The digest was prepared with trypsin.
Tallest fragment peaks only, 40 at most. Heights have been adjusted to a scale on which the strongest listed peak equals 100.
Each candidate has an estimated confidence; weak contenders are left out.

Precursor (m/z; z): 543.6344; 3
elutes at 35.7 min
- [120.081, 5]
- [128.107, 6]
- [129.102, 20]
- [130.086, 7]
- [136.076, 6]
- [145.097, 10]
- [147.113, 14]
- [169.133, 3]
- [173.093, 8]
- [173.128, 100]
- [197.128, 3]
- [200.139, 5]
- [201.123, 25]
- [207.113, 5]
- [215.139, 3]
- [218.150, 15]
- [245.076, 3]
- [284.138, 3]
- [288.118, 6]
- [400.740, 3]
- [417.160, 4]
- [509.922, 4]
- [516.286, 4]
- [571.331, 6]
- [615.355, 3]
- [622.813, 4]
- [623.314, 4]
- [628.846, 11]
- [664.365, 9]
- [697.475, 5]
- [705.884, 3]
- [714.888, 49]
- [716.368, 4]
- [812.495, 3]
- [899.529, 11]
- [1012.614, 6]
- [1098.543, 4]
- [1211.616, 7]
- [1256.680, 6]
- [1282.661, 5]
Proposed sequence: TVTADELSDRPLIAK - firm, 99%
Calculated monoisotopic mass: 1627.8781 Da | Precursor mass error: +2.0 ppm | Share of listed intensity explained: 81% | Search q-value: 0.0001 | Neutral mass: 1627.881 Da
Peak assignments: 147.113: y1; 218.150: y2; 697.475: y6; 812.495: y7; 899.529: y8; 1012.614: y9; 571.331: y10^2; 1256.680: y11; 628.846: y11^2; 664.365: y12^2; 714.888: y13^2; 201.123: b2; 129.102: y1-H2O; 130.086: y1-NH3; 200.139: y2-H2O; 705.884: y13-H2O^2; 173.128: a2; 145.097: internal-TA-CO; 173.093: internal-TA; 245.076: internal-DE; 288.118: internal-TAD; 417.160: internal-TADE